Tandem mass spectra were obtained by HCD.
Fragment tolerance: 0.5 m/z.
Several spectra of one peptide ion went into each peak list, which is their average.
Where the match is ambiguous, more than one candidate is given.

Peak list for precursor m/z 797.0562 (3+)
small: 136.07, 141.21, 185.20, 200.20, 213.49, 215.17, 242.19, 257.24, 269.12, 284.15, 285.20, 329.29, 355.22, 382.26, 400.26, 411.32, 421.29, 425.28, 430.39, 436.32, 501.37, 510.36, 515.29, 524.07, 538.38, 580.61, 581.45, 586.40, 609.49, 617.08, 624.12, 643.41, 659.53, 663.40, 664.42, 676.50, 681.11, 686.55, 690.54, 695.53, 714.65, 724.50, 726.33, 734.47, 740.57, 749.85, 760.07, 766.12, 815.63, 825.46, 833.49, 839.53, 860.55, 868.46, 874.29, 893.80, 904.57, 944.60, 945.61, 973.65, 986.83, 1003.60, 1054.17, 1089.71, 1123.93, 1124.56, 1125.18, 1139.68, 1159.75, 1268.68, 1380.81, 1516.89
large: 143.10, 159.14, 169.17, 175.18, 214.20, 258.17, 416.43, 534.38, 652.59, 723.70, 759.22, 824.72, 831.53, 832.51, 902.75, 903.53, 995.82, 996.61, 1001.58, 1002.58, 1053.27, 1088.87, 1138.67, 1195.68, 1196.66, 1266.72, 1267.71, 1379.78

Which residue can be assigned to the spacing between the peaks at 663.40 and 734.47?
The peaks are 71.07 apart, matching alanine (A) with residue mass 71.04.

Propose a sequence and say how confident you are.
AAAADWGVMHIAGHGIPAELMDR
Estimated confidence: confident

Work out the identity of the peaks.
y7+	831.53
y17++	902.75
y7+ 13C	832.51
y18++	995.82
y19++	1053.27
y12+	1266.72
b3+	214.20
b2+	143.10
y9+	1001.58
y15++	824.72
y11+	1195.68
y1+	175.18
y12+ 13C	1267.71
y20++	1088.87
y14++	759.22
b15++	723.70
y13+	1379.78
y9+ 13C	1002.58
y7++	416.43
y4+	534.38
y10+	1138.67
W immonium	159.14
y11+ 13C	1196.66
y16++	874.29
y21++	1123.93
b5+	400.26
y13+ 13C	1380.81
b5-H2O+	382.26
y6+	734.47
y8+	944.60
b4+	285.20
y22++	1159.75
a4+	257.24
y13++	690.54
y5+	663.40
y3+	421.29
b7+	643.41
y8+ 13C	945.61
y14+	1516.89
y10+ 13C	1139.68
b6+	586.40
y9++	501.37

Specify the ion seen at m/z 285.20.
m/z 285.20 is due to b4+, that is, the first 4 residues (AAAA), charge 1+.

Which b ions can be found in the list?
b2, b3, b4, b5, b6, b7 and b15.